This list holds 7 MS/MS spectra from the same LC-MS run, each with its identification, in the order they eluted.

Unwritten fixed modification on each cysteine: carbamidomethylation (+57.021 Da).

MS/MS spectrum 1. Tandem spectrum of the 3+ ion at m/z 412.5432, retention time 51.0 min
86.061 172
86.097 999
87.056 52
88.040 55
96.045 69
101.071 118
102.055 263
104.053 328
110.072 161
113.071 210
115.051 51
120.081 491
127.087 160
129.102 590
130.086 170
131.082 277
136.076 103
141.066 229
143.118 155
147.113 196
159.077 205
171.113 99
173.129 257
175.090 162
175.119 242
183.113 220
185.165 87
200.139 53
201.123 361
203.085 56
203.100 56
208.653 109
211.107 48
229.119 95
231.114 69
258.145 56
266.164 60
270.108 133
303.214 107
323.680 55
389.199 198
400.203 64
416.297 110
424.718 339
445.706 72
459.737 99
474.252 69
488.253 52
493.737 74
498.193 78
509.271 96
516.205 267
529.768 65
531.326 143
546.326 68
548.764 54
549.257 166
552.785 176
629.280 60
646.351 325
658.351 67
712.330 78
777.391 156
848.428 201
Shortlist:
#1 GTEVAMDDIKR as its M+1 isotope (99%)
Molecular formula: C50H87N15O19S; Bonds covered: 9 of 10
Assignments:
- L/I immonium, 86.097
- int. EV-CO, 201.123
- y7^2, 424.718
- M immonium, 104.053
- y5, 646.351
- a2, 131.082
- E immonium, 102.055
- y1, 175.119
- b2-H2O, 141.066
- b2, 159.077
- y7, 848.428
- y6^2, 389.199
- int. AM-CO, 175.090
- y6, 777.391
- int. VA-CO, 143.118
- y4, 531.326
- b3-H2O, 270.108
- y3, 416.297
- y3^2, 208.653
- y2, 303.214
- int. VA, 171.113
- int. EV, 229.119
- y8^2, 474.252
- y9-H2O^2, 529.768
- y4^2, 266.164
- int. AM, 203.085
- y5^2, 323.680
- D immonium, 88.040
- y3-NH3^2, 200.139
- int. EV-H2O, 211.107

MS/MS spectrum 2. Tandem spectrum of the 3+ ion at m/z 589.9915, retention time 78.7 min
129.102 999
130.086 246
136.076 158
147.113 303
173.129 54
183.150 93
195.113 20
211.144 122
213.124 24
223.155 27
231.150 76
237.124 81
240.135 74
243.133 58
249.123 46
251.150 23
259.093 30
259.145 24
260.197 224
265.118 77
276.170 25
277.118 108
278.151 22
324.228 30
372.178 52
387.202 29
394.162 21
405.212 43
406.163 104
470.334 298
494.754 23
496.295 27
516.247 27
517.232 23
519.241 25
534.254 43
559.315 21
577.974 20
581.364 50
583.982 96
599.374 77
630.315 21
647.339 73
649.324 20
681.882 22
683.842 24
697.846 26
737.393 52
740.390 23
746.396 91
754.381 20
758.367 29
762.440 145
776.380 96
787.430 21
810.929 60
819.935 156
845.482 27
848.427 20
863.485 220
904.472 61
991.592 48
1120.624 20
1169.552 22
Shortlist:
#1 KFEELEKTYEPLLK as its M+1 isotope (99%)
Molecular formula: C83H131N17O25; Bonds covered: 13 of 13
Assignments:
- y1-H2O, 129.102
- y1, 147.113
- y4, 470.334
- y1-NH3, 130.086
- y2, 260.197
- y7, 863.485
- Y immonium, 136.076
- y13^2, 819.935
- y6, 762.440
- int. PL, 211.144
- int. FE, 277.118
- int. FEE, 406.163
- p-NH3^3, 583.982
- b6, 776.380
- int. PL-CO, 183.150
- y12^2, 746.396
- int. TY-CO, 237.124
- y5, 599.374
- int. TY, 265.118
- b5, 647.339
- b7, 904.472
- b13^2, 810.929
- int. EL, 243.133
- y12-H2O^2, 737.393
- int. EEL, 372.178
- y5-H2O, 581.364
- int. FE-CO, 249.123
- b4, 534.254
- b3, 405.212
- int. EE, 259.093
- int. PLL, 324.228
- b3-H2O, 387.202
- b6-H2O, 758.367
- y7-H2O, 845.482
- b4-H2O, 516.247
- y8^2, 496.295
- b11^2, 697.846
- int. FEEL, 519.241
- b2, 276.170
- b2-NH3, 259.145
- b8-NH3^2, 494.754
- b4-NH3, 517.232
- y11^2, 681.882
- b5-NH3, 630.315
- int. TYE, 394.162
- b10^2, 649.324
- y9, 1120.624
- b12^2, 754.381

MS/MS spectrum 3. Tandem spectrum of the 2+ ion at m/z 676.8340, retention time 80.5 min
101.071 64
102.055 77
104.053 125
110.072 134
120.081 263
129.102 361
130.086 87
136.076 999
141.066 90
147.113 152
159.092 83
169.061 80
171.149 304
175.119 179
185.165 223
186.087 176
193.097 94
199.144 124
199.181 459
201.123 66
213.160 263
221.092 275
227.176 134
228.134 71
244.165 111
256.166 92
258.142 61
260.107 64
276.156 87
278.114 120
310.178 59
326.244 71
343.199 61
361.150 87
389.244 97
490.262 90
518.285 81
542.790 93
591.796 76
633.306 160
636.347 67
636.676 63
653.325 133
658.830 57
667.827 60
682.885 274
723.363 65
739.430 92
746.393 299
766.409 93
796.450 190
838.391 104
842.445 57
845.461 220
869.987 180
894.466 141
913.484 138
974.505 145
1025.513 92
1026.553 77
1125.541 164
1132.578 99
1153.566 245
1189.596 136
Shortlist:
#1 YGGTEVIDEIEK (99%)
Molecular formula: C59H93N13O23; Bonds covered: 11 of 11
Assignments:
- Y immonium, 136.076
- y1-H2O, 129.102
- y6, 746.393
- b2, 221.092
- y7, 845.461
- y5, 633.306
- y1, 147.113
- y8, 974.505
- y11, 1189.596
- b3, 278.114
- y10, 1132.578
- y3, 389.244
- a2, 193.097
- y1-NH3, 130.086
- y2, 276.156
- b4-H2O, 361.150
- y4, 518.285
- E immonium, 102.055
- b3-H2O, 260.107
- y2-H2O, 258.142
- p-H2O^2, 667.827

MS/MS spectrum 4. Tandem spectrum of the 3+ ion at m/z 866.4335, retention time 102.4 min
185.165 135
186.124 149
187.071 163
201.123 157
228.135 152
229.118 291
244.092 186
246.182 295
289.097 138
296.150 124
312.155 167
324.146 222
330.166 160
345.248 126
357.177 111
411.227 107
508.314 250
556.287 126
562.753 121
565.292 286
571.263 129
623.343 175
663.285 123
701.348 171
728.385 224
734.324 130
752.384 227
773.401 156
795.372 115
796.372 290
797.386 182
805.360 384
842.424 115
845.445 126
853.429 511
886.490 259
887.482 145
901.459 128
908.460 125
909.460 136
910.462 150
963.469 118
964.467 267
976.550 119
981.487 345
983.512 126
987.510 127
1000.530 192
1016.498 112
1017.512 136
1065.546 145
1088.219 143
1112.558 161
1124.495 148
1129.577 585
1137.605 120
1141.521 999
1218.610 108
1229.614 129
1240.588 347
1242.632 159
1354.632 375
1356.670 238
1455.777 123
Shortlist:
#1 IDTVKDTLNELNVCQTEDYVVK as its M+1 isotope (99%)
Molecular formula: C111H182N28O41S; Bonds covered: 16 of 21
Assignments:
- y9, 1141.521
- b10, 1129.577
- y7, 853.429
- y11, 1354.632
- y10, 1240.588
- y8, 981.487
- y2, 246.182
- b2, 229.118
- b10^2, 565.292
- y8-NH3, 964.467
- b8, 886.490
- y4, 508.314
- y6, 752.384
- b13^2, 728.385
- b9, 1000.530
- int. NE, 244.092
- y5, 623.343
- b3-H2O, 312.155
- b10-NH3, 1112.558
- b3, 330.166
- a2, 201.123
- b7, 773.401
- int. LN, 228.135
- y9-NH3, 1124.495
- int. CQ, 289.097
- y9^2, 571.263
- y3, 345.248
- b10-H2O^2, 556.287
- b9-NH3, 983.512
- b13, 1455.777
- y9-NH3^2, 562.753
- y8-H2O, 963.469
- int. LNE, 357.177
- b4-H2O, 411.227

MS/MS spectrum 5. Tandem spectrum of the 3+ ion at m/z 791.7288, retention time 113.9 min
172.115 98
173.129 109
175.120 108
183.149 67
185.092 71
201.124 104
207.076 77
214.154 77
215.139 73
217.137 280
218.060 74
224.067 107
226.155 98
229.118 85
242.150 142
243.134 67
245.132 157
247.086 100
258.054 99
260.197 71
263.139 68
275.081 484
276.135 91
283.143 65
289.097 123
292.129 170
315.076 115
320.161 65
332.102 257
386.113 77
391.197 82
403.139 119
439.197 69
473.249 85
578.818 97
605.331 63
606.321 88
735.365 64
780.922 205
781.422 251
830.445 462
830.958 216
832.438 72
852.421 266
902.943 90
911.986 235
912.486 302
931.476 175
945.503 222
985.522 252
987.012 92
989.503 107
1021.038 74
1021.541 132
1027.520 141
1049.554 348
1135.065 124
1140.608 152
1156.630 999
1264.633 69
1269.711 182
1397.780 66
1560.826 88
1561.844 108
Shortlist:
#1 NCGAFYVYQLPKTPVCWLR as its M+1 isotope (99%)
Molecular formula: C110H162N28O27S2; Bonds covered: 10 of 18
Assignments:
- y9, 1156.630
- b2, 275.081
- y17^2, 1049.554
- y14^2 M+1, 912.486
- b3, 332.102
- y15^2, 985.522
- y12^2 M+1, 781.422
- y14^2, 911.986
- y12^2, 780.922
- y10, 1269.711
- y7, 931.476
- int. YQ, 292.129
- int. QL, 242.150
- y16^2 M+1, 1021.541
- int. CGA, 289.097
- b4, 403.139
- b3-NH3, 315.076
- y1, 175.120
- a2, 247.086
- b2-NH3, 258.054
- int. PK, 226.155
- y9^2, 578.818
- int. GAF, 276.135
- y12, 1560.826
- int. VYQ, 391.197
- b4-NH3, 386.113
- int. QL-CO, 214.154
- int. CG, 218.060
- y16^2, 1021.038
- int. GAFY, 439.197
- int. YV, 263.139
- y11, 1397.780

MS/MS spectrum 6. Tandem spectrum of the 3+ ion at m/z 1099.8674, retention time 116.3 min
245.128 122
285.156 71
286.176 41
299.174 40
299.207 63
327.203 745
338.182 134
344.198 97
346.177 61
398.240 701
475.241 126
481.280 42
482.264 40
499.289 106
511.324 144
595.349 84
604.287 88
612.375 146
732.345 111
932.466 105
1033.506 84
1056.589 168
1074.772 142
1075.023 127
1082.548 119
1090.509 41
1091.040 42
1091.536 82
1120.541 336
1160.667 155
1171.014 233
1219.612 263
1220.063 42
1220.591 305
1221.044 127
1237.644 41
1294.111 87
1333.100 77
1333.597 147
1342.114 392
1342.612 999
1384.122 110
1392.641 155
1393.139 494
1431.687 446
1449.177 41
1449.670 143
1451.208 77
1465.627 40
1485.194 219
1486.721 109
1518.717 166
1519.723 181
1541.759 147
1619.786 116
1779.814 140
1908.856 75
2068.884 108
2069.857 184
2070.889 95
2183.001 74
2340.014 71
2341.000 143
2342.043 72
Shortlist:
#1 NVLAITPFVGTLCECTSPDVSTSLQEHYR as its M+3 isotope (99%)
Molecular formula: C142H224N38O48S2; Bonds covered: 20 of 28
Assignments:
- y23^2 M+1, 1342.612
- b3, 327.203
- b4, 398.240
- y24^2 M+1, 1393.139
- y12, 1431.687
- y23^2, 1342.114
- y9, 1120.541
- y10, 1219.612
- y13 M+1, 1519.723
- y13, 1518.717
- y24^2, 1392.641
- y23-NH3^2, 1333.597
- b6, 612.375
- b5, 511.324
- y25^2 M+1, 1449.670
- y20 M+1, 2341.000
- y15, 1779.814
- y2, 338.182
- y3, 475.241
- int. PF, 245.128
- y14, 1619.786
- y5, 732.345
- y24-NH3^2, 1384.122
- y17, 2068.884
- y7, 932.466
- int. PFV, 344.198
- y4, 604.287
- b6-NH3, 595.349
- y8, 1033.506
- y23-H2O^2, 1333.100
- y16, 1908.856
- y20, 2340.014
- a3, 299.207
- int. TPF, 346.177
- y21^2, 1220.063
- y25^2, 1449.177
- int. AIT, 286.176

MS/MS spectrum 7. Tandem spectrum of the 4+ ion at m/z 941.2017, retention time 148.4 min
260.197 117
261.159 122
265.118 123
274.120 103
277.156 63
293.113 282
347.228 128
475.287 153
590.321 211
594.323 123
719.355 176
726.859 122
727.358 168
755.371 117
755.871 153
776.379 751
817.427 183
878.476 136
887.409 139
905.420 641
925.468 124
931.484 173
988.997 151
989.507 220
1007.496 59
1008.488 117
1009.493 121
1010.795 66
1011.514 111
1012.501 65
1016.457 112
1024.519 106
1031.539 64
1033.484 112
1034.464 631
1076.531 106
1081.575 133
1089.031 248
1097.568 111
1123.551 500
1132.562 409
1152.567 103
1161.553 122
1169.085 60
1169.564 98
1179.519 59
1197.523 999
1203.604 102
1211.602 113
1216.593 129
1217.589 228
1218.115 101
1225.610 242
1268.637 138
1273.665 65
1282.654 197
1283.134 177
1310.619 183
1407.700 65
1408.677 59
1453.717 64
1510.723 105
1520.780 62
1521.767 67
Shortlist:
#1 FIEEQDRDKFVLLLDDAESWIYEEGEDQSIK as its M+2 isotope (99%)
Molecular formula: C168H251N39O59; Bonds covered: 20 of 30
Assignments:
- y10, 1197.523
- y7, 776.379
- y8, 905.420
- y9, 1034.464
- b19-H2O^2, 1123.551
- b19^2, 1132.562
- int. YE, 293.113
- b18^2, 1089.031
- b20^2, 1225.610
- y21-H2O^2, 1217.589
- b16^2 M+1, 989.507
- y5, 590.321
- b13^2, 817.427
- y11, 1310.619
- y6, 719.355
- b15^2, 931.484
- y4, 475.287
- b16^2, 988.997
- y8-H2O, 887.409
- b20-H2O^2, 1216.593
- y3, 347.228
- int. YE-CO, 265.118
- b2, 261.159
- b9, 1161.553
- b19^3, 755.371
- y2, 260.197
- y9-H2O, 1016.457
- b17^2, 1024.519
- int. SW, 274.120
- b11, 1407.700
- int. IY, 277.156
- b12, 1520.780
- y10-H2O, 1179.519

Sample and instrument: The sample is from Nematostella vectensis. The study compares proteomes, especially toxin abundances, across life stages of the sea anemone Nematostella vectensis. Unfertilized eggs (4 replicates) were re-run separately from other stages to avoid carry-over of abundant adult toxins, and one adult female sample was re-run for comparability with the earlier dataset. The protease used was trypsin. Instrument: Q Exactive; fragmentation: HCD.